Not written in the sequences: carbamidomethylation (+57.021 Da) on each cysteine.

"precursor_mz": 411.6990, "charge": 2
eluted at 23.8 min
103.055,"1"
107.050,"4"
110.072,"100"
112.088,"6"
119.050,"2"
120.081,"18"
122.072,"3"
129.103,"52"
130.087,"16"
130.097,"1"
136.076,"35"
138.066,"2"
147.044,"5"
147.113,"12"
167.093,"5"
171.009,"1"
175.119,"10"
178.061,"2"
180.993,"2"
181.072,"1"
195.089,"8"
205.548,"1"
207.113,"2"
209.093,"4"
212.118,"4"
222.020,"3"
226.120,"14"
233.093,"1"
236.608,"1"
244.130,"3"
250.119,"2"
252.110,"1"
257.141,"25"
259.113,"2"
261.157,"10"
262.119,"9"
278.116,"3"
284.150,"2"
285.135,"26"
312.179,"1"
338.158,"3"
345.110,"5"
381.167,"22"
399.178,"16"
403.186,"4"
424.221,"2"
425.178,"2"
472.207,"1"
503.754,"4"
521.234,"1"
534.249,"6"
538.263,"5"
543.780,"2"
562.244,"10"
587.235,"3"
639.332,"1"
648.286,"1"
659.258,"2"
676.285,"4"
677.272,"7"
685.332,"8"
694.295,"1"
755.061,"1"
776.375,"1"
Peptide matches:
* HFNYNK - 98%
PTMs: none
Precursor mass error: +1.7 ppm
Explained intensity: 77%
Bonds covered: 5 of 5
Protein: ESF1 homolog (ESF1, Q9H501)
Residues: 722-727
Neutral mass: 821.383 Da
Explained peaks: 110.072 H immonium | 120.081 F immonium | 129.103 y(1)-H2O | 130.087 y(1)-NH3 | 136.076 Y immonium | 147.113 y(1) | 244.130 y(2)-NH3 | 250.119 internal-NY-CO | 257.141 a(2) | 261.157 y(2) | 262.119 internal-FN | 278.116 internal-NY | 285.135 b(2) | 381.167 b(3)-H2O | 399.178 b(3) | 403.186 parent-NH3++ | 424.221 y(3) | 521.234 y(4)-NH3 | 534.249 a(4) | 538.263 y(4) | 562.244 b(4) | 648.286 a(5) | 659.258 b(5)-NH3 | 676.285 b(5) | 685.332 y(5)

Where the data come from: The sample was sourced from Homo sapiens. Conditions of this sample: material: cells; extract: HLA class I bound peptides (immunoprecipitation); fraction: SCX fraction 3. Frag. method: HCD.